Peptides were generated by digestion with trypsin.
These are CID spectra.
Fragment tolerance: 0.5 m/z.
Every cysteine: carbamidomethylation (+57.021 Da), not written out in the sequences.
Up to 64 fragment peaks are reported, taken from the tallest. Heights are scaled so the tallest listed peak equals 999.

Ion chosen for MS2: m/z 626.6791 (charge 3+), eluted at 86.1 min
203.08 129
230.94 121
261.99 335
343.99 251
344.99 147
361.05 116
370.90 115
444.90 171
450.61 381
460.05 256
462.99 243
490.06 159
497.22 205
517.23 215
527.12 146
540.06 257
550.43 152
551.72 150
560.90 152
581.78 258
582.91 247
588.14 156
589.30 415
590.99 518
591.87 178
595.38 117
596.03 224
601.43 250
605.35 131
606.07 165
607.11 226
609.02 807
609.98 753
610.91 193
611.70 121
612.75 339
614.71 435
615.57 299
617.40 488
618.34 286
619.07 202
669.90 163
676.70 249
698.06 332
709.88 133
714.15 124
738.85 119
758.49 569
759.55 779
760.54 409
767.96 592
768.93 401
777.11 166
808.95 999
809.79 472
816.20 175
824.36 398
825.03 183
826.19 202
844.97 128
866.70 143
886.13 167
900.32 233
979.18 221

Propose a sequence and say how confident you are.
MVIPVGTFFQGLQVVDK
Estimated probability: 0.99

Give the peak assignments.
| m/z | ion |
|---|---|
| 261.99 | y2 |
| 361.05 | y3 |
| 460.05 | y4 |
| 588.14 | y5 |
| 758.49 | y7 |
| 886.13 | y8 |
| 517.23 | y9++ |
| 590.99 | y10++ |
| 669.90 | y12++ |
| 767.96 | y14++ |
| 824.36 | y15++ |
| 230.94 | b2 |
| 343.99 | b3 |
| 540.06 | b5 |
| 698.06 | b7 |
| 560.90 | b10++ |
| 589.30 | b11++ |
| 709.88 | b13++ |
| 759.55 | b14++ |
| 808.95 | b15++ |
| 551.72 | b10-H2O++ |